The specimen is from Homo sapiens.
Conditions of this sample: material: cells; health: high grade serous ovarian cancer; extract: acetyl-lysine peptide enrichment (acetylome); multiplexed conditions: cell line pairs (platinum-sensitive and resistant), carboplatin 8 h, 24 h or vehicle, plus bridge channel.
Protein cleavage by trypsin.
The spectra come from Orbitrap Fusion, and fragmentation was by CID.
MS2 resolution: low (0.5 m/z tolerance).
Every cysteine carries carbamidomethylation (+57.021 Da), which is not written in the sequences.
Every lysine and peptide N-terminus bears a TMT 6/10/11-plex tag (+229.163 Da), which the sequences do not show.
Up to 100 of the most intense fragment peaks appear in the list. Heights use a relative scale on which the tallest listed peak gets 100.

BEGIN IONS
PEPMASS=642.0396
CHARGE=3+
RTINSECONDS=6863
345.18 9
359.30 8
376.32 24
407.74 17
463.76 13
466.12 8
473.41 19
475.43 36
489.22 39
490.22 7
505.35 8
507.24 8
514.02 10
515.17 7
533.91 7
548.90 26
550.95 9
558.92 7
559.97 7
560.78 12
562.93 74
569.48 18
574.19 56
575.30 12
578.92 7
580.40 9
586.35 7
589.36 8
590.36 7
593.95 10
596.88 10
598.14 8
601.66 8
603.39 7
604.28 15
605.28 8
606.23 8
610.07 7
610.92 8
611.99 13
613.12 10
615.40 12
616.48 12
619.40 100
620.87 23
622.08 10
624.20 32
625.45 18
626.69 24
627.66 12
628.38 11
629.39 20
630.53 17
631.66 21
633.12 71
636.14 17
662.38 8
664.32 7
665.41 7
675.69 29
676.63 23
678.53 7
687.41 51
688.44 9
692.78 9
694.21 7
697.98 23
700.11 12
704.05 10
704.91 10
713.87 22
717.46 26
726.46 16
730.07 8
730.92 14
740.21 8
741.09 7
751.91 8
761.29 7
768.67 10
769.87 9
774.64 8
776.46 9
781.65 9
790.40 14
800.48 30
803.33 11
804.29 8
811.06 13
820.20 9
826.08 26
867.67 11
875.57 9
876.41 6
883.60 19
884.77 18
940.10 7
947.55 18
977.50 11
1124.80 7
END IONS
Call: RSLMPYFLLTQAVR (0.99)
Mods: only the fixed ones; Formula: C86[13C]4H147N22[15N]O21S; Precursor error: +0.1 ppm; Intensity explained: 36%; Cleavages seen: 10 of 13; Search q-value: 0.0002; From protein: 26S proteasome non-ATPase regulatory subunit 3 (PSMD3, O43242); Residues: 355-368; Taxon: Homo sapiens; Measured neutral mass: 1923.097 Da; Residues whose order the peaks leave open: R1-L3, T10-Q11
Fragment annotation: 345.18 y3, 359.30 b4(2+), 407.74 b5(2+), 473.41 y4 or b2, 489.22 b6(2+), 562.93 b7(2+), 574.19 y5, 575.30 y5 isotope, 586.35 b3, 604.28 y10(2+), 619.40 b8(2+), 687.41 y6, 688.44 y6 isotope, 717.46 b4, 726.46 b10(2+) or y12(2+), 790.40 b11(2+), 800.48 y7, 826.08 b12(2+), 875.57 b13(2+), 947.55 y8, 977.50 b6